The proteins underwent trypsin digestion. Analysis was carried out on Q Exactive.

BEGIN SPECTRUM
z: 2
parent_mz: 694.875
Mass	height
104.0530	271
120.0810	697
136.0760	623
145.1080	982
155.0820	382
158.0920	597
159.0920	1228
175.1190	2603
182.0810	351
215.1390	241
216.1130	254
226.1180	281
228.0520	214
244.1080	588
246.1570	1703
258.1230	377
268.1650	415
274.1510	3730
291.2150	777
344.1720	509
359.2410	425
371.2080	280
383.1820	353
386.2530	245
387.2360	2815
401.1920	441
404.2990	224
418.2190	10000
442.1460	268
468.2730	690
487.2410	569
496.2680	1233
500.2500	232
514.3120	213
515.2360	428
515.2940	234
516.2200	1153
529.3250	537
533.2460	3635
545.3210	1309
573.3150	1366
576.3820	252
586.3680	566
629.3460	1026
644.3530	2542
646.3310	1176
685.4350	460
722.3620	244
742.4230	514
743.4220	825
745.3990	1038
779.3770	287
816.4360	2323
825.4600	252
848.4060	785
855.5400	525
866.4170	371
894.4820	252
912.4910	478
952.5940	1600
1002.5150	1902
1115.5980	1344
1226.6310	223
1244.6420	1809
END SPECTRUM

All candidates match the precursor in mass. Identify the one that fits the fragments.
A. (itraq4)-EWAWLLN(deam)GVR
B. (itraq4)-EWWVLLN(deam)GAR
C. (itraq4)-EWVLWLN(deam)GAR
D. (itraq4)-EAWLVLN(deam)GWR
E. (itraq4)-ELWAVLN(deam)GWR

(itraq4)-ELWAVLN(deam)GWR, listed as E.

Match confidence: confident
Matched peaks:
145.11	tag ion
158.09	y1-NH3
159.09	immonium W
175.12	y1
216.11	internal GW-CO
244.11	internal GW
246.16	a1
258.12	internal WA
274.15	b1
344.17	y2-NH3
359.24	a2
371.21	internal LWA
387.24	b2
401.19	y3-NH3
418.22	y3
515.24	y4-H2O
516.22	y4-NH3
533.25	y4
545.32	a3
573.32	b3
644.35	b4
646.33	y5
743.42	b5
745.40	y6
816.44	y7
1002.52	y8
1115.60	y9